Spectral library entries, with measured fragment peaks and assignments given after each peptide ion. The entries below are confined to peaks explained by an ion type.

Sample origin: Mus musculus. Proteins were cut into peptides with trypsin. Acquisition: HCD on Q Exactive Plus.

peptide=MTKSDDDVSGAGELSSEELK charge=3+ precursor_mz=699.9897
145.060=10 <internal SG>
147.113=32 <y(1)>
173.127=10 <internal LS-CO>
183.112=10 <internal LS-H2O>
187.072=15 <internal GE>
201.123=13 <internal LS>
216.099=8 <b(4)-NH3^2>
233.094=13 <b(2)>
258.108=9 <internal AGE>
260.196=16 <y(2)>
300.157=11 <internal GEL>
371.229=18 <y(3)-H2O>
490.203=8 <b(9)^2>
509.710=14 <b(10)-H2O^2>
605.318=35 <y(5)>
678.265=8 <b(6)>
692.350=100 <y(6)>
793.303=46 <b(7)>
805.431=50 <y(7)>
892.376=19 <b(8)>
934.469=19 <y(8)>
991.498=75 <y(9)>
1036.441=11 <b(10)>
1062.535=13 <y(10)>
1119.550=14 <y(11)>
1206.570=17 <y(12)>
Estimated probability: 99%

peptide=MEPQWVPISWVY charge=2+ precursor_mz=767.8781
136.076=14 <immonium Y>
159.092=100 <immonium W>
182.082=13 <y(1)>
233.096=6 <a(2)>
261.090=12 <b(2)>
280.166=19 <internal PIS-H2O>
281.150=24 <y(2)>
298.178=31 <internal PIS>
412.197=36 <internal PQW>
484.257=33 <internal PISW>
486.200=7 <b(4)>
511.268=44 <internal PQWV>
583.326=28 <internal PISWV>
672.279=18 <b(5)>
743.353=11 <a(6)>
764.410=28 <y(6)>
771.353=58 <b(6)>
1068.529=9 <b(9)>
Estimated probability: 99%